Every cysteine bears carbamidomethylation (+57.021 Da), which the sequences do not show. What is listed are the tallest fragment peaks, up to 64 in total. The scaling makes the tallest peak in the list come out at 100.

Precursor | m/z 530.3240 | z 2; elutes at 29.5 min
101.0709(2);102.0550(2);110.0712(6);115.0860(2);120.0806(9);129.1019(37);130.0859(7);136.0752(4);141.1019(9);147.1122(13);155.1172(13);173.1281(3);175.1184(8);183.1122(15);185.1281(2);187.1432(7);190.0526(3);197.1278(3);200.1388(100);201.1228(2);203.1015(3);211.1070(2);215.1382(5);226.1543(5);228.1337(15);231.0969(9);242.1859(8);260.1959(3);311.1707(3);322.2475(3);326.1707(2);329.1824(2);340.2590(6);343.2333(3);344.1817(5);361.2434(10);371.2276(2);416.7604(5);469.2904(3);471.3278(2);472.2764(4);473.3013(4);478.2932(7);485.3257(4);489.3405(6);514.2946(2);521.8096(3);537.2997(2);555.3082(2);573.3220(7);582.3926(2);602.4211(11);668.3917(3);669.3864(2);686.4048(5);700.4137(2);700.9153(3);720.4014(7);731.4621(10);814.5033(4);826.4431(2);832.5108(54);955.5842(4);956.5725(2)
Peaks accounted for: 147.1122: y1, 260.1959: y2, 361.2434: y3, 489.3405: y4, 602.4211: y5, 731.4621: y6, 832.5108: y7, 416.7604: y7++, 473.3013: y8++, 228.1337: b2, 329.1824: b3, 129.1019: y1-H2O, 130.0859: y1-NH3, 242.1859: y2-H2O, 343.2333: y3-H2O, 471.3278: y4-H2O, 814.5033: y7-H2O, 211.1070: b2-NH3, 311.1707: b3-H2O, 200.1388: a2, 521.8096: parent-NH3++, 187.1432: int(IT-CO), 197.1278: int(IT-H2O), 203.1015: int(TE-CO), 215.1382: int(IT), 231.0969: int(TE), 326.1707: int(ITE-H2O), 344.1817: int(ITE), 371.2276: int(ELK), 472.2764: int(TELK), 102.0550: Imm-E
Possible identities:
#1 NITELKTLK: secure, 99%
Modifications: none | Elemental formula: C47H86N12O15 | Monoisotopic mass: 1058.6336 Da | Explained intensity: 70% | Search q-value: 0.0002 | Protein: Replication factor C subunit 5 (RFC5, P40937) | Position in protein: 265-273 | Protein's organism: Homo sapiens | Precursor neutral mass: 1058.633 Da | Order not fixed by the main ion series: none

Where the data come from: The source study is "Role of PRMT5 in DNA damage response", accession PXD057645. In terms of species, the sample is from Homo sapiens. The peptides result from digestion with trypsin. MS instrument: Orbitrap Exploris 240 | fragmentation: HCD.